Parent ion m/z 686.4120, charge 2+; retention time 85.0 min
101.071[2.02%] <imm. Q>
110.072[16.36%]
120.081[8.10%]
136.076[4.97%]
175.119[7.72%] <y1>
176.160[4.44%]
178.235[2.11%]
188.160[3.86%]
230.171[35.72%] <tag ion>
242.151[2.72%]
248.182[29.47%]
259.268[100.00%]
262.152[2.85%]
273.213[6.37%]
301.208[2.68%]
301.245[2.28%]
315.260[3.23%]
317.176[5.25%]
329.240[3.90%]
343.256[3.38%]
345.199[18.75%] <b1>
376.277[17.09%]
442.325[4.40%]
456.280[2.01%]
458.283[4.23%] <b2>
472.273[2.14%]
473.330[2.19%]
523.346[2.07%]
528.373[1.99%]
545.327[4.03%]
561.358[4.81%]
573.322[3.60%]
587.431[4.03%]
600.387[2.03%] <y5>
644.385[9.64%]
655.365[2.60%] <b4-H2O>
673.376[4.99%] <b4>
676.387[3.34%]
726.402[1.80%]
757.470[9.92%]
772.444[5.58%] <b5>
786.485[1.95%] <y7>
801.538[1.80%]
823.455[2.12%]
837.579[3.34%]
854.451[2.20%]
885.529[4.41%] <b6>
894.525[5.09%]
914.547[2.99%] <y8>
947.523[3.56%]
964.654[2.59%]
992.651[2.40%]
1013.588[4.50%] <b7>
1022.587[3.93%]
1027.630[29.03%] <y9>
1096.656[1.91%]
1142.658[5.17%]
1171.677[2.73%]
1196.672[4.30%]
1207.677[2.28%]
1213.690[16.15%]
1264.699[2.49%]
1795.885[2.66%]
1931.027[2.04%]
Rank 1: [TMT6plex]-N[Deamidated]LQSVLQLAR
ID confidence: 0.99
PTMs: a TMT 6/10/11-plex tag on the N-terminus and deamidation on N1; Backbone bonds with an ion: 8 of 9; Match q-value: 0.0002; Protein match: Ribonuclease J2 (rnjB, O31760); Position in protein: 259-268; Organism: Bacillus subtilis; Stretches of unproven order: L8-A9

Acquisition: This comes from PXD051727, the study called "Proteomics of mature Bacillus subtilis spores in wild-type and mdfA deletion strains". The sample derives from Bacillus subtilis PY79. Experimental condition: strain: PY79; material: mature spores; extract: high pH reversed-phase peptide fraction; fraction: 6. The proteins were cleaved with trypsin. The instrument was Orbitrap Fusion.